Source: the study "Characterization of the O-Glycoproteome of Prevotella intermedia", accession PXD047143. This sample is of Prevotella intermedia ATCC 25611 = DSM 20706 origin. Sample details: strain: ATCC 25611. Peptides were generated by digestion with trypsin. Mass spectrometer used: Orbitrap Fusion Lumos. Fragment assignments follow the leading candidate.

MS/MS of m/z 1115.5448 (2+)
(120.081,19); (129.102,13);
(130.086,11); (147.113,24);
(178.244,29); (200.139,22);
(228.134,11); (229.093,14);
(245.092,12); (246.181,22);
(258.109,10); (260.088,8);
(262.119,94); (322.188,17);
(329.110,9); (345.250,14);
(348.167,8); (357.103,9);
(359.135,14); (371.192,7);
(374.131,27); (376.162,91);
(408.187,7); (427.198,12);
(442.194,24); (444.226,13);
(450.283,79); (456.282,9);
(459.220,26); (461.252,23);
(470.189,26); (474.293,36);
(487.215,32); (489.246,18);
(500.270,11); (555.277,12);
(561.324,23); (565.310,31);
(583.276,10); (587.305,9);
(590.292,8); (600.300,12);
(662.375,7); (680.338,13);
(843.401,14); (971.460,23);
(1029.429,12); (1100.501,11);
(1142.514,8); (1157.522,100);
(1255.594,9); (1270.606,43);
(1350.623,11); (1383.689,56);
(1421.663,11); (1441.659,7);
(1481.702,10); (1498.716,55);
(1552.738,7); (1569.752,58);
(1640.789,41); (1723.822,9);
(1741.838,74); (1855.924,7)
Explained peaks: y_9 1157.522 | b_2 262.119 | b_3 376.162 | y_3 450.283 | y_15 1741.838 | y_13 1569.752 | y_11 1383.689 | y_12 1498.716 | y_10 1270.606 | y_14 1640.789 | y_4 565.310 | y_1 147.113 | y_7 971.460 | a_4 461.252 | NI-CO internal 200.139 | F immonium 120.081 | b_4 489.246 | y_6 843.401 | NN internal 229.093 | b_3-NH3 359.135 | y_1-H2O 129.102 | y_5 680.338 | b_2-NH3 245.092 | NI internal 228.134 | y_1-NH3 130.086 | y_8 1100.501 | EQ internal 258.109 | y_12-NH3 1481.702 | y_15-H2O 1723.822 | b_5 590.292 | a_3 348.167 | AADL internal 371.192 | y_13-NH3 1552.738
Call: FNNITAADLLGEQYDDFRK (99%)
PTMs: none
Error: +2.2 ppm
Explained intensity: 69%
Precursor neutral mass: 2229.075 Da